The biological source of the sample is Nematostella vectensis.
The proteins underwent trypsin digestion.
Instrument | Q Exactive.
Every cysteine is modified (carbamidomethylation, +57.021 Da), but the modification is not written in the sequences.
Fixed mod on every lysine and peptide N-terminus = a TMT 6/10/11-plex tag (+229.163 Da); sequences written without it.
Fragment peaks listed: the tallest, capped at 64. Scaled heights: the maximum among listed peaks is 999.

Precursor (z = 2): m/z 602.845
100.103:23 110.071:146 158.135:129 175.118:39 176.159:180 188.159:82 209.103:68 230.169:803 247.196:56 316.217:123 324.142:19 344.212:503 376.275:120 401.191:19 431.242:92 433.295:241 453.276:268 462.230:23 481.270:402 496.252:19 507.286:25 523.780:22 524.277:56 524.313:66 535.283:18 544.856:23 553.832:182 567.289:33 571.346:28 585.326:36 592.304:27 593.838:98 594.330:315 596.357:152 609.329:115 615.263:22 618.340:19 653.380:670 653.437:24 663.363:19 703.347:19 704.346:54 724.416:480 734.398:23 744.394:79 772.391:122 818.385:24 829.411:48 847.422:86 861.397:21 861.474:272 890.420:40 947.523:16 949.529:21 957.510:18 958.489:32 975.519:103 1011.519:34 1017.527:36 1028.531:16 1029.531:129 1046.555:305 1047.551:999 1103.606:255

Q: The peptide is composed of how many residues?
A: The peptide has 7 residues.

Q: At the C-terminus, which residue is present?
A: Residue: lysine (K).

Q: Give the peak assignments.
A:
y1 376.275
y2 433.295
y3 596.357
y4 653.380
y5 724.416
y6 861.474
y6^2 431.242
b1 344.212
b2 481.270
b4 609.329
b5 772.391
b6 829.411
b3-17 535.283
b4-17 592.304
a1 316.217
a2 453.276
a3 524.313
a5 744.394
precursor-18^2 593.838
precursor-17^2 594.330
HA internal 209.103
imm(H) 110.071
tag ion 230.169

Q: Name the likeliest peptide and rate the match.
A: NHAGYGK - 99%

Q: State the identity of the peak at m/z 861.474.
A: The ion y6 gives the peak at m/z 861.474; it corresponds to the last 6 residues (HAGYGK), charge 1+.

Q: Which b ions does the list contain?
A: b1, b2, b4, b5 and b6.

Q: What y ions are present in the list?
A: y1, y2, y3, y4, y5 and y6.